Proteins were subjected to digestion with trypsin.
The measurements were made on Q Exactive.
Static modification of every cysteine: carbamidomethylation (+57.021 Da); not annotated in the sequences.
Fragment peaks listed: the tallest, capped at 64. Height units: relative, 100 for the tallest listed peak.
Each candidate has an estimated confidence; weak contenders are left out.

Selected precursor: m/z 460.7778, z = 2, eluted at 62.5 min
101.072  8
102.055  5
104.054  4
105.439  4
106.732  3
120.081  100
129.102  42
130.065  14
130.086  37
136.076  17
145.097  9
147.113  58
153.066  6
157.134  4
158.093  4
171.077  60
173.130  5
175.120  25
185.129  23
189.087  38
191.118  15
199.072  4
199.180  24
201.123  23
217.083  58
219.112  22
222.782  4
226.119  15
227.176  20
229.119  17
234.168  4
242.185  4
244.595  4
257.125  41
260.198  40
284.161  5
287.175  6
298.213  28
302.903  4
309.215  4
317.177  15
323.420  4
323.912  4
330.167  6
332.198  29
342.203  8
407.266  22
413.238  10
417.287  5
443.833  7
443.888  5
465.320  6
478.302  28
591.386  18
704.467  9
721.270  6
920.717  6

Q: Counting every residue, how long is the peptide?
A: Its length is 8 residues.

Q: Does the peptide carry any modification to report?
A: Nope.

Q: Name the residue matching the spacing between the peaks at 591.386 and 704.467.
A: Observed difference: 113.081. Matching residue: leucine or isoleucine (L/I). Residue mass: 113.084.

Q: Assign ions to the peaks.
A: y1 = 147.11, y2 = 260.20, y3 = 407.27, y4 = 478.30, y5 = 591.39, y6 = 704.47, b2 = 217.08, b3 = 330.17, y1-18 = 129.10, y1-17 = 130.09, y2-18 = 242.19, b2-18 = 199.07, a2 = 189.09, IA-28 internal = 157.13, IA internal = 185.13, AF-28 internal = 191.12, LI-28 internal = 199.18, DL-28 internal = 201.12, AF internal = 219.11, LI internal = 227.18, DL internal = 229.12, LIA internal = 298.21, IAF internal = 332.20, DLI internal = 342.20, DLIA internal = 413.24, imm. F = 120.08

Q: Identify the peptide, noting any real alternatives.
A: TDLIAFLK
Confidence: very strong, 99%

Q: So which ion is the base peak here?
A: The ion imm. F gives the peak at m/z 120.081; it corresponds to the immonium ion of phenylalanine.

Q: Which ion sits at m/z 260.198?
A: The ion y2 accounts for m/z 260.198: the last 2 residues (LK), charge 1+.

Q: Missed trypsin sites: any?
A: No, none.